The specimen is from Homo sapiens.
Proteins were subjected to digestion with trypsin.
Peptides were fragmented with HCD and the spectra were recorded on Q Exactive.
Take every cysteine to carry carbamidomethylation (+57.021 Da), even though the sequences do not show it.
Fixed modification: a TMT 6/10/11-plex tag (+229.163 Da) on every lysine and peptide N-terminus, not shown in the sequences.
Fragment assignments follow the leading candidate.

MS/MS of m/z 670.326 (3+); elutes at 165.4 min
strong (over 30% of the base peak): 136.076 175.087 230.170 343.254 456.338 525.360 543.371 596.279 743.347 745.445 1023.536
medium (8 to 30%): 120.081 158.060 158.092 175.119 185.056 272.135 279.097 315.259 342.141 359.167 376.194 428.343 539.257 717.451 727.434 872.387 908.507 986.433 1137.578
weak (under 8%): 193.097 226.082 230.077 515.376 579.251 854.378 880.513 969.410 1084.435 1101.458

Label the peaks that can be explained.
| m/z | ion |
|---|---|
| 175.119 | y(1) +R |
| 376.194 | y(3) +SN |
| 539.257 | y(4) +Y |
| 596.279 | y(5) +G |
| 743.347 | y(6) +F |
| 872.387 | y(7) +E |
| 986.433 | y(8) +N |
| 1101.458 | y(9) +D |
| 343.254 | b(1) +L |
| 456.338 | b(2) +I |
| 543.371 | b(3) +S |
| 745.445 | b(4) +W[Oxidation] |
| 908.507 | b(5) +Y |
| 1023.536 | b(6) +D |
| 1137.578 | b(7) +N |
| 158.092 | y(1)-NH3 |
| 272.135 | y(2)-NH3 |
| 359.167 | y(3)-NH3 |
| 579.251 | y(5)-NH3 |
| 854.378 | y(7)-H2O |
| 969.410 | y(8)-NH3 |
| 1084.435 | y(9)-NH3 |
| 525.360 | b(3)-H2O |
| 727.434 | b(4)-H2O |
| 315.259 | a(1) |
| 428.343 | a(2) |
| 515.376 | a(3) |
| 717.451 | a(4) |
| 880.513 | a(5) |
| 230.077 | internal DN |
| 279.097 | internal YD |
| 120.081 | Imm-F |
| 136.076 | Imm-Y |
| 230.170 | cleaved tag |

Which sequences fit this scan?
LISW[Oxidation]YDNEFGYSNR (prob. 90%)

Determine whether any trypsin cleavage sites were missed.
Zero missed sites.